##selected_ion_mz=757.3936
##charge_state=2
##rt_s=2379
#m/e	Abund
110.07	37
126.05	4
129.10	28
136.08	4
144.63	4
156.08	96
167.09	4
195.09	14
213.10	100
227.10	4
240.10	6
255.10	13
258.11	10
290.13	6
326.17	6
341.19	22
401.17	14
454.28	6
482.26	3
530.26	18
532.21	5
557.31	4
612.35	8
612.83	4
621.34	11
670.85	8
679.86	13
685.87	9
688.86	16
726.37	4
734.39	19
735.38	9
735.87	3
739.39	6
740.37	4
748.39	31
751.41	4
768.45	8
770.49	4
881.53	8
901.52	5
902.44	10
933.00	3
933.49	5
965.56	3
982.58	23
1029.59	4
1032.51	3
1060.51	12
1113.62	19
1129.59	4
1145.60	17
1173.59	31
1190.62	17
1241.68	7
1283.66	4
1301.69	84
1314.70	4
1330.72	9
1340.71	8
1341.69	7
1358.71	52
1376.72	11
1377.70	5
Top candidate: [+42.0106]-TEQMTLRGTLKGH - secure
Formula: C63H108N20O21S
Calculated mass: 1512.7719 Da
Error: +0.5 ppm
Explained intensity: 77%
Bond coverage: 11 of 12
Protein match: Small ribosomal subunit protein RACK1 (RACK1, P63244)
Position in protein: 2-14
Precursor neutral mass: 1512.773 Da
Order taken from the database: G8-T9
Peak annotations:
imm. H	110.07
y(1)	156.08
y(2)-18	195.09
y(2)	213.10
int EQ-18	240.10
b(2)-18	255.10
int EQ	258.11
y(3)	341.19
b(3)	401.17
y(4)	454.28
b(4)	532.21
y(10)^2+	557.31
y(6)	612.35
y(11)-17^2+	612.83
y(11)^2+	621.34
b(12)-18^2+	670.85
b(12)^2+	679.86
y(12)^2+	685.87
precursor-18^2+	748.39
y(7)	768.45
y(8)	881.53
b(7)	902.44
y(9)-17	965.56
y(9)	982.58
a(9)	1032.51
b(9)	1060.51
y(10)	1113.62
a(10)	1145.60
b(10)	1173.59
y(11)	1241.68
b(11)	1301.69
a(12)	1330.72
b(12)-18	1340.71
b(12)-17	1341.69
b(12)	1358.71

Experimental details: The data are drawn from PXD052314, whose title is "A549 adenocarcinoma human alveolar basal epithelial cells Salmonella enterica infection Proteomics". The study covers Escherichia coli and Homo sapiens. The study asks whether proteasome-derived peptides act as antimicrobial defense peptides and how proteasome composition changes during bacterial infection. A549 lung epithelial cells were infected with Salmonella enterica for 1 or 4 hours in triplicate and analysed by whole-cell shotgun proteomics, peptidomics of proteasome-derived peptides (MAPP) and proteasome pull-down proteomics. Sample conditions: strain: A549; material: cells. Digestion: none; peptides measured without protease treatment. Which instrument and fragmentation? Orbitrap Exploris 480 and HCD.